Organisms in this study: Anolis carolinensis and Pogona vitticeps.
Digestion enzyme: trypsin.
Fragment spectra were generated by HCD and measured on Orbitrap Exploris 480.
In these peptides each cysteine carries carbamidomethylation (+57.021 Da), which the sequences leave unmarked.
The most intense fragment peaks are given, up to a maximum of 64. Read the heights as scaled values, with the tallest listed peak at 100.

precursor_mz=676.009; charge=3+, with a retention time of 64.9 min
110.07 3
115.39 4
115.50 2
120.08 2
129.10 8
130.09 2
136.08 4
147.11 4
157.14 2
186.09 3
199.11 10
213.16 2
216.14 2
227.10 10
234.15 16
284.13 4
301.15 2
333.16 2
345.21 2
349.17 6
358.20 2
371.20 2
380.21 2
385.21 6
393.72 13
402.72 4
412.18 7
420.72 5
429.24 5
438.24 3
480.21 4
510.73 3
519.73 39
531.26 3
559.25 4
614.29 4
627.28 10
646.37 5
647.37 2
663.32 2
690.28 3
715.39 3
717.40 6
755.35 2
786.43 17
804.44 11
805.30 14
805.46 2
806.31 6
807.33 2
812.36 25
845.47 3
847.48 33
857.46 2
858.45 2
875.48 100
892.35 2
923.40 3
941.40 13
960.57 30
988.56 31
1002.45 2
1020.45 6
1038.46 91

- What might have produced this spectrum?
  YRVLNASAIPEGQFMDSK
Probability: 0.99
Competing matches: none found

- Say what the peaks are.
  F immonium (120.08), y1-H2O (129.10), y1-NH3 (130.09), Y immonium (136.08), y1 (147.11), internal NA (186.09), internal PE-CO (199.11), internal VL (213.16), y2-H2O (216.14), internal PE (227.10), y2 (234.15), internal PEG (284.13), internal GQF (333.16), y3 (349.17), b7-H2O 2+ (393.72), b7 2+ (402.72), internal PEGQ (412.18), b8-H2O 2+ (429.24), b8 2+ (438.24), y4 (480.21), y9-H2O 2+ (510.73), y9 2+ (519.73), internal PEGQF (559.25), y5 (627.28), b5 (646.37), b6 (717.40), y6 (755.35), b7-H2O (786.43), b7 (804.44), y7 (812.36), a8 (847.48), b8-H2O (857.46), b8-NH3 (858.45), b8 (875.48), y8-H2O (923.40), y8 (941.40), a9 (960.57), b9 (988.56), y9-H2O (1020.45), y9 (1038.46)

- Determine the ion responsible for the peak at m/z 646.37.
  The identity of the m/z 646.37 peak is b5: the first 5 residues (YRVLN), charge 1+.

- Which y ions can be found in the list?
  y1, y2, y3, y4, y5, y6, y7, y8 and y9.